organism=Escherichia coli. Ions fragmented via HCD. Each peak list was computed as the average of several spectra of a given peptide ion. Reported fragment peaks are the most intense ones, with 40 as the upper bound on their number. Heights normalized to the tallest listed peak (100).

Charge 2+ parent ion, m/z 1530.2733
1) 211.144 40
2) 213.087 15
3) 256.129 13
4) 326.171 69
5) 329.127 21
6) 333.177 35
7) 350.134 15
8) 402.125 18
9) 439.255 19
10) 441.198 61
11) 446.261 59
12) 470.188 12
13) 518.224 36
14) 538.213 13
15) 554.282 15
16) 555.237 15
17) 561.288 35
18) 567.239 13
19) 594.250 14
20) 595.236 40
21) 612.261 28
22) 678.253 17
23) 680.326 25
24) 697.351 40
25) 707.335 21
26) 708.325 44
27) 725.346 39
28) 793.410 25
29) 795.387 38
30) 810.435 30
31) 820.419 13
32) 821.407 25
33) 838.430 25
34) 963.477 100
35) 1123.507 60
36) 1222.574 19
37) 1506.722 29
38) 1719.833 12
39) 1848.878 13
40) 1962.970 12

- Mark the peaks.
  963.477  y_9
326.171  internal PLD
441.198  internal PLDD
1123.507  y_10
446.261  y_4
708.325  b_7-NH3
211.144  b_2
697.351  a_7
725.346  b_7
795.387  y_7
518.224  internal PASFD
333.177  y_3
561.288  y_5
810.435  a_8
1506.722  y_14
612.261  internal PLDDNG
838.430  b_8
821.407  b_8-NH3
329.127  internal C[Carbamidomethyl]PA
707.335  b_7-H2O
439.255  b_4
1222.574  y_11
402.125  internal DDNG
350.134  internal SFD
554.282  b_5
555.237  internal PLDDN
1848.878  y_17
256.129  internal PAS
820.419  b_8-H2O
1719.833  y_16

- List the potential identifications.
  LPLDDNGILFIENVGNLVC[Carbamidomethyl]PASFDLGEK
P(correct): 99%

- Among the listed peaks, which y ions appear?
  y3, y4, y5, y7, y9, y10, y11, y14, y16 and y17.

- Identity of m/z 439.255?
  m/z: 439.255 | Ion: b_4 | Description: the first 4 residues (LPLD), charge 1+

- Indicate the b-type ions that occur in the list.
  b2, b4, b5, b7 and b8.